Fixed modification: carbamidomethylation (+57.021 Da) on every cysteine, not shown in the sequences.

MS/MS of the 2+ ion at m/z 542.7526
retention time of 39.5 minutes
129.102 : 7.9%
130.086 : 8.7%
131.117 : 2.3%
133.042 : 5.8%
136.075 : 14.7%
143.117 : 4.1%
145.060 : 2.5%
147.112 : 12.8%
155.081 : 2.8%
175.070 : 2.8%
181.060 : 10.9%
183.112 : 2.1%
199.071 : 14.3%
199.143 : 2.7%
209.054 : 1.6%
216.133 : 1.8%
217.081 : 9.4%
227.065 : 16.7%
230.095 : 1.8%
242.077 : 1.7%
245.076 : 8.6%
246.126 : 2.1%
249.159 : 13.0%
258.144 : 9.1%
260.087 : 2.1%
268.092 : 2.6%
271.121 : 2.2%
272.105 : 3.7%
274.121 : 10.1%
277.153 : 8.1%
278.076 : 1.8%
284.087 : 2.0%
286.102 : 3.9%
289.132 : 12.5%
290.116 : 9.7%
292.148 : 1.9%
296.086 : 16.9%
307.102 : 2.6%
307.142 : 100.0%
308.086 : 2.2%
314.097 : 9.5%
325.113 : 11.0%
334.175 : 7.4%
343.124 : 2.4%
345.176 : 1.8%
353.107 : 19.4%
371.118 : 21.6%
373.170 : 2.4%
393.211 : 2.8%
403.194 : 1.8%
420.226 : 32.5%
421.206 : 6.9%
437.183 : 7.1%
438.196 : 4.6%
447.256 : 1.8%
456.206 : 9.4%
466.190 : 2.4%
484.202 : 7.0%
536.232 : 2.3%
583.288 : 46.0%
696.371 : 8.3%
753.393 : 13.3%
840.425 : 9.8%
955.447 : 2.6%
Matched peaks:
129.10 y1-H2O
130.09 y1-NH3
133.04 imm C(cam)
136.08 imm Y
145.06 internal SG
147.11 y1
217.08 a2
227.07 b2-H2O
242.08 internal DSG-H2O
245.08 b2
246.13 internal IC-CO
249.16 internal LY-CO
258.14 internal SGL
260.09 internal DSG
274.12 internal IC
277.15 internal LY
289.13 y2-H2O
290.12 y2-NH3
292.15 y4²⁺
307.14 y2
314.10 b3-H2O
334.18 internal GLY
371.12 b4-H2O
373.17 internal DSGL
420.23 y3
421.21 internal SGLY
437.18 internal YIC
447.26 internal GLYI
484.20 b5-H2O
583.29 y4
696.37 y5
753.39 y6
840.43 y7
955.45 y8
Matches:
#1 EDSGLYICK (99%)
Modified residues: only the fixed ones
Chemical formula: C46H73N11O17S
Mass error: -0.0 ppm
Cleavages seen: 8 of 8
Source protein: Titin (TTN, Q8WZ42)
Position in protein: 3687-3695
Taxon: Homo sapiens
Neutral mass: 1083.491 Da
Order not shown by the fragments: none

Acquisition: In terms of species, the sample is from Homo sapiens. Recorded for this sample: clinical group: histologically normal; time: adult; material: heart; extract: SDS-PAGE gel protein fractionation; method: gel fractionation, LTQ Orbitrap Elite; fraction: 04. Proteins were cut into peptides with trypsin. Fragmentation technique: HCD.